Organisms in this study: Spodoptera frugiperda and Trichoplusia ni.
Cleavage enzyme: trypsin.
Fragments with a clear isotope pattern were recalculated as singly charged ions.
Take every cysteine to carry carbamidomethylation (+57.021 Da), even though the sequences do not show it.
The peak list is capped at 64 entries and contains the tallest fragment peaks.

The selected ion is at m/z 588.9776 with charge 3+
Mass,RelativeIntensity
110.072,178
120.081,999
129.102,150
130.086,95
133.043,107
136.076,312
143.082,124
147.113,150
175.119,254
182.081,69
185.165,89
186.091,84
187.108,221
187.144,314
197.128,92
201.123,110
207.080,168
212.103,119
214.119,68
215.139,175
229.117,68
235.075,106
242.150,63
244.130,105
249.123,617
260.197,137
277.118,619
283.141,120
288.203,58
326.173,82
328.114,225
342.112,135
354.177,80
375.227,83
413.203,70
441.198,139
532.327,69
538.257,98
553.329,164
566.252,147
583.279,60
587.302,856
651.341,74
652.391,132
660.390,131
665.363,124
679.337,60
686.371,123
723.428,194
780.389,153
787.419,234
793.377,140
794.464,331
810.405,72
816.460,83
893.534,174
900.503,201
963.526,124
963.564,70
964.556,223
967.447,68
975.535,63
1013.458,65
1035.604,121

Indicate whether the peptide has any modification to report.
Yes. Modification(s): oxidation on M1.

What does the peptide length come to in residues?
The peptide has 19 residues.

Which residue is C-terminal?
R, that is, arginine.

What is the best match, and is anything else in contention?
M[Oxidation]SPNAAAAAAVAAVAHGLR
Confidence: secure

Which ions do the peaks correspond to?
[(175.119, "y1"), (288.203, "y2"), (652.391, "y6"), (723.428, "y7"), (794.464, "y8"), (893.534, "y9"), (1035.604, "y11"), (235.075, "b2"), (207.080, "a2"), (214.119, "internal AAA"), (242.150, "internal AAV"), (283.141, "internal PNA"), (354.177, "internal PNAA"), (110.072, "H immonium")]

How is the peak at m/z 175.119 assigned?
mz=175.119; ion=y1; description=the last residue (R), charge 1+

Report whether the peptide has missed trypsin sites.
It has none.

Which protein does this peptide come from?
Protein bric-a-brac 1 isoform X1 (LOC118282471, A0A9R0ETH8, Spodoptera frugiperda), residues 418 to 436 (not unique: other genes encoding it, 2).